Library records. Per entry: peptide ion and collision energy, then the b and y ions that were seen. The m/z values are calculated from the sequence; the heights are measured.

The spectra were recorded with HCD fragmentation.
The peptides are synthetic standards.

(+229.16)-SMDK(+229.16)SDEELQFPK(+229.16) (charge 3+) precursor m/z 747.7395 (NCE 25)
317.20	3	b1
376.28	15	y1
460.77	3	b4^2
473.33	86	y2
504.28	4	b5^2
561.80	100	b6^2
563.27	19	b3
620.40	33	y3
626.32	21	b7^2
690.84	44	b8^2
811.41	93	b10^2
839.97	45	y10^2
861.54	11	y5
884.95	90	b11^2
897.49	3	y11^2
963.01	8	y12^2
990.58	7	y6
1119.62	26	y7
1493.76	5	b9

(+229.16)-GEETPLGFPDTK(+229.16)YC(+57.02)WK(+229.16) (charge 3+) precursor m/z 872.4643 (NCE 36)
287.19	9	b1
376.28	39	y1
416.23	28	b2
545.28	53	b3
562.36	20	y2
621.86	7	y5^2
646.32	74	b4
672.38	100	y6^2
722.39	28	y3
729.89	4	y7^2
743.38	3	b5
778.42	47	y8^2
851.96	14	y9^2
856.46	24	b6
865.97	11	b12^2
880.47	17	y10^2
885.45	31	y4
913.48	40	b7
937.01	5	y11^2
947.50	6	b13^2
985.53	32	y12^2
1027.52	6	b14^2
1036.06	8	y13^2
1060.55	37	b8
1100.58	3	y14^2
1120.56	4	b15^2
1242.71	5	y5
1272.63	26	b10
1343.75	8	y6
1458.78	3	y7
1555.83	20	y8
1702.90	1	y9
1759.92	2	y10

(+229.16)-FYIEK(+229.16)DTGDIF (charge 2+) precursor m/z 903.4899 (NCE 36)
166.09	2	y1
377.24	21	b1
540.30	24	b2
570.35	5	b5^2
627.86	34	b6^2
653.39	12	b3
678.38	2	b7^2
706.89	4	b8^2
764.41	100	b9^2
782.43	15	b4
820.95	7	b10^2
1024.55	10	y7
1153.59	9	y8
1266.68	5	y9
1429.74	9	y10

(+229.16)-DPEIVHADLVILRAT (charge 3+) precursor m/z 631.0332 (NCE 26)
345.20	33	b1
460.76	100	b6^2
496.27	67	b7^2
553.79	67	b8^2
554.83	67	y10^2
573.37	33	y5
610.33	50	b9^2
659.86	33	b10^2
672.44	33	y6
684.38	17	b4
773.95	33	y14^2
783.45	83	b5
785.52	17	y7
900.55	50	y8
971.59	50	y9

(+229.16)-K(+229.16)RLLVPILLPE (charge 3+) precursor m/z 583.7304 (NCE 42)
148.06	3	y1
245.11	100	y2
358.20	2	y3
372.27	3	b2^2
428.81	3	b3^2
485.35	13	b4^2
534.89	27	b5^2
583.41	52	b6^2
639.95	68	b7^2
696.50	22	b8^2
753.04	2	b9^2
969.70	1	b4
1068.77	3	b5
1278.90	3	b7
1391.99	1	b8

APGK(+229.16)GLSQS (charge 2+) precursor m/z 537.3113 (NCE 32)
106.05	3	y1
169.10	5	b2
234.11	8	y2
321.14	7	y3
377.24	11	b6^2
420.76	8	b7^2
453.27	3	y7^2
484.79	20	b8^2
501.79	100	y8^2
583.38	13	b4
640.40	10	b5
753.48	39	b6
840.51	18	b7
905.53	29	y7

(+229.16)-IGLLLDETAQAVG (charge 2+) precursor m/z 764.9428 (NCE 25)
175.11	16	y2
246.14	11	y3
343.25	42	b1
374.20	11	y4
513.36	32	b3
626.44	63	b4
739.53	100	b5
854.55	53	b6
983.60	79	b7
1084.65	47	b8
1155.68	74	b9
1283.74	37	b10
1354.78	32	b11

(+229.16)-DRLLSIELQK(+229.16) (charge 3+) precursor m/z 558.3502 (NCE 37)
251.15	24	b2^2
309.21	6	y3^2
345.20	13	b1
364.24	12	b4^2
376.28	95	y1
407.75	38	b5^2
464.29	29	b6^2
504.33	82	y2
528.82	100	b7^2
585.36	25	b8^2
617.42	66	y3
649.39	25	b9^2
664.93	22	y9^2
746.46	47	y4
946.58	13	y6
1056.63	39	b7
1169.71	12	b8
1172.75	11	y8
1297.77	11	b9

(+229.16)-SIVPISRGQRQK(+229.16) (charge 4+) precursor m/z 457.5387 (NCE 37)
317.20	15	b1
376.28	31	y1
423.26	15	y5^2
430.29	100	b2
433.60	15	y9^3
441.94	15	b10^3
484.63	8	b11^3
504.33	23	y2
529.35	85	b3
649.90	31	y9^2

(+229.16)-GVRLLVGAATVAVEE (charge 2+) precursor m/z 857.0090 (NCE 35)
148.06	3	y1
277.10	4	y2
376.17	3	y3
447.21	1	y4
462.81	2	b7^2
498.33	4	b8^2
533.85	14	b9^2
542.36	1	b3
584.37	65	b10^2
633.91	57	b11^2
669.43	100	b12^2
718.96	14	b13^2
768.53	3	b5
783.48	11	b14^2
867.60	2	b6
995.66	3	b8
1066.69	4	b9
1167.74	8	b10
1266.81	4	b11
1337.85	6	b12

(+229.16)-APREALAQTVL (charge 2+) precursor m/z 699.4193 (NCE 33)
132.10	2	y1
231.17	9	y2
301.21	13	b1
332.22	2	y3
377.72	2	b5^2
434.27	4	b6^2
460.28	1	y4
469.78	7	b7^2
533.81	36	b8^2
584.34	100	b9^2
633.87	82	b10^2
683.40	1	b4
867.52	2	b6
938.56	3	b7
1066.62	5	b8
1097.63	5	y10
1167.67	4	b9

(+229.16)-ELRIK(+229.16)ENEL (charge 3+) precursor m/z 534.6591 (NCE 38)
132.10	21	y1
314.70	26	b3^2
359.21	67	b1
375.19	2	y3
472.30	23	b2
565.84	30	y7^2
614.39	9	b6^2
622.38	100	y8^2
628.40	5	b3
735.94	2	b8^2
861.49	9	y5
974.57	12	y6

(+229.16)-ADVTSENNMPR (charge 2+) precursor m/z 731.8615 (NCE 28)
175.12	7	y1
272.17	27	y2
301.21	30	b1
403.21	9	y3
416.23	100	b2
515.30	24	b3
517.26	7	y4
616.35	15	b4
631.30	31	y5
703.38	11	b5
760.34	4	y6
832.42	26	b6
847.37	12	y7
946.47	8	b7
948.42	19	y8
1047.49	40	y9
1060.51	16	b8
1162.52	17	y10
1191.55	22	b9
1288.60	3	b10

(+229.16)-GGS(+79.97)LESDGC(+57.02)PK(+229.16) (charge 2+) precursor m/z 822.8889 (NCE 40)
287.19	11	b1
344.21	19	b2
376.28	17	y1
473.33	100	y2
633.36	7	y3
690.38	53	y4
753.34	3	b5
805.41	7	y5
892.44	12	y6
1021.48	4	y7